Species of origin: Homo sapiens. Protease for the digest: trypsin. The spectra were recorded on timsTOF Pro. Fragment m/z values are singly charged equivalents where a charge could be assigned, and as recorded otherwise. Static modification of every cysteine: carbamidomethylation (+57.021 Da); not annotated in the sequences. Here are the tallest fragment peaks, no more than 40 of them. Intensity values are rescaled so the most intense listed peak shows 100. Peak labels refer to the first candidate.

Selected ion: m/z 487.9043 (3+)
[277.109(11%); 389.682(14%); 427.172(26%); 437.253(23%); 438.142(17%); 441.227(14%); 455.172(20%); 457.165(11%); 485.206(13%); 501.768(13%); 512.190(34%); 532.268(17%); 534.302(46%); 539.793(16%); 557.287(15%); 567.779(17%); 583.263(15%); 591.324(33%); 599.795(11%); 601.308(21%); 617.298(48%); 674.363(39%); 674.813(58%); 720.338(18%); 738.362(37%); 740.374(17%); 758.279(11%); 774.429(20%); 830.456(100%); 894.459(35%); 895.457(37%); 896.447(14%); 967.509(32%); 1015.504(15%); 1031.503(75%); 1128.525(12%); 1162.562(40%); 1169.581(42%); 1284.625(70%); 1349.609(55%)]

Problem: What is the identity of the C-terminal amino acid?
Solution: Residue: arginine (R).

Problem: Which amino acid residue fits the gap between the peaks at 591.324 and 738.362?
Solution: Gap: 147.038 | Match: methionine (M) with oxidation | Residue mass: 147.035

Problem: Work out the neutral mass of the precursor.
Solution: Applying (m/z − 1.00728) × 3 yields 1460.691 Da.

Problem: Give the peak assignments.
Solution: 437.253 -> y3; 534.302 -> y4; 591.324 -> y5; 738.362 -> y6; 894.459 -> y8; 1031.503 -> y9; 1162.562 -> y10; 617.298 -> y11++; 674.813 -> y12++; 674.363 -> y6-CH4SO; 830.456 -> y8-CH4SO; 967.509 -> y9-CH4SO; 1284.625 -> y12-CH4SO; 455.172 -> int(DAMH); 895.457 -> y8 isotope

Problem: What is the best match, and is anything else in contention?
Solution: IDAMHGVM[Oxidation]GPYVR (prob. 99%)

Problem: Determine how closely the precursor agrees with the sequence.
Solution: A theoretical m/z of 487.9041 puts the error at +0.4 ppm.

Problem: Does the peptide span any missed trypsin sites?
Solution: None present.